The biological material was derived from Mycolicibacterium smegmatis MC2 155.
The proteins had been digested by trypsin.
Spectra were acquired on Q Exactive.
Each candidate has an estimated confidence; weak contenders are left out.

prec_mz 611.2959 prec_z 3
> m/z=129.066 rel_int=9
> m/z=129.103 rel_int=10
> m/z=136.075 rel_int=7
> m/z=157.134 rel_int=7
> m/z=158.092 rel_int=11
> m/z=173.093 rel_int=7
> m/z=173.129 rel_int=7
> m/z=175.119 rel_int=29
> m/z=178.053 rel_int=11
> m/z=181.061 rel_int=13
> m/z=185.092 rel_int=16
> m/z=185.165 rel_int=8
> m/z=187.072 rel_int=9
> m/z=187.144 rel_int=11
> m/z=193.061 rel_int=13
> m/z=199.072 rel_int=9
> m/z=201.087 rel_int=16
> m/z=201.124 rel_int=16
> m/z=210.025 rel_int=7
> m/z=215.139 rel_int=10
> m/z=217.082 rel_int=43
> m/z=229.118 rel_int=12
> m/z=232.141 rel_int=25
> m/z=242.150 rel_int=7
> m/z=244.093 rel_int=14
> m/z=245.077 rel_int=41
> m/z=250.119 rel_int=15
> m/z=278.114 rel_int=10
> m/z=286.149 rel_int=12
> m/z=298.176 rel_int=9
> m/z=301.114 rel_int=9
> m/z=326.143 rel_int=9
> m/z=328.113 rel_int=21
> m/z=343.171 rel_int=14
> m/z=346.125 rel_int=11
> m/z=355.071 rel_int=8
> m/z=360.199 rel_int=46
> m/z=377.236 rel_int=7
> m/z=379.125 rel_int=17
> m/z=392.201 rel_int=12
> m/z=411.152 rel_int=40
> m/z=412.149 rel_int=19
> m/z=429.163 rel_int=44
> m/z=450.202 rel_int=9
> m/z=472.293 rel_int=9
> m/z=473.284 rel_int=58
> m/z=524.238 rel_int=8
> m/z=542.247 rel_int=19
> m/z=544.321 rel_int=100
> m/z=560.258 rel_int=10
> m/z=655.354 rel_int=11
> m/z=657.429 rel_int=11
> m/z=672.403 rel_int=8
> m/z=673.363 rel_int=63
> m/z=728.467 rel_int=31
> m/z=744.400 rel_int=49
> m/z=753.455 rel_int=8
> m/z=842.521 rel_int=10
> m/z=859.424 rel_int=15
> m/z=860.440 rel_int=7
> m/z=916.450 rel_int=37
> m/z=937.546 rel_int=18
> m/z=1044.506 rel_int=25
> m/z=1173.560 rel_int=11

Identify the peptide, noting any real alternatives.
DETTIVEGAGDAEAIQGR
Match probability: 99%

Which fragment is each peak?
internal GA = 129.07; y1-NH3 = 158.09; internal AE-CO = 173.09; y1 = 175.12; internal EG = 187.07; internal TI-CO = 187.14; internal AE = 201.09; internal VE-CO = 201.12; internal TI = 215.14; a2 = 217.08; internal VE = 229.12; y2 = 232.14; internal IQ = 242.15; internal AGD = 244.09; b2 = 245.08; internal GAGD = 301.11; b3-H2O = 328.11; y3-NH3 = 343.17; b3 = 346.13; y3 = 360.20; b4-H2O = 429.16; y4 = 473.28; b5-H2O = 542.25; y5 = 544.32; b5 = 560.26; y6-H2O = 655.35; y6 = 673.36; y7 = 744.40; y8 = 859.42; y9 = 916.45; y11 = 1044.51; y12 = 1173.56

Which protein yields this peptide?
Chaperonin GroEL 2 (groEL2, A0QQU5), residues 326 to 343.